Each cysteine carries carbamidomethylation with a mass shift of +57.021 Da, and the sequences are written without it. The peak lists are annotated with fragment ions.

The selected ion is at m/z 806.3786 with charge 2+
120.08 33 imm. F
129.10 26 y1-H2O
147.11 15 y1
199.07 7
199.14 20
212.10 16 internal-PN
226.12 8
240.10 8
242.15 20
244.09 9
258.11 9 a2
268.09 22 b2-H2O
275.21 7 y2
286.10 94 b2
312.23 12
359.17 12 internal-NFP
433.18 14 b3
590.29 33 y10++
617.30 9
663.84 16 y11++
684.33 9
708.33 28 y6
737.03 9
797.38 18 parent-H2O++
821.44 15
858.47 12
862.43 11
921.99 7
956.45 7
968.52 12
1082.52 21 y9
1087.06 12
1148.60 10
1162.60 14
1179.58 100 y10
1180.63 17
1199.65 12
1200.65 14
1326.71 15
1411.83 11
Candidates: {"(ac)-ENFPNFLSACDKK": 0.99}
Molecular formula: C71H106N18O23S; Precursor error: +1.7 ppm; Measured neutral mass: 1610.743 Da

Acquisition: Sample species: Homo sapiens. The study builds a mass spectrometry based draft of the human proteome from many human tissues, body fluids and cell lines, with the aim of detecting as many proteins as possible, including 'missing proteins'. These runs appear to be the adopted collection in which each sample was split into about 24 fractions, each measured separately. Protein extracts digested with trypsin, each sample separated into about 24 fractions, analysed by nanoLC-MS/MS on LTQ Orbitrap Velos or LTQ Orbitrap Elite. The digesting enzyme was trypsin. Fragmentation mode: HCD.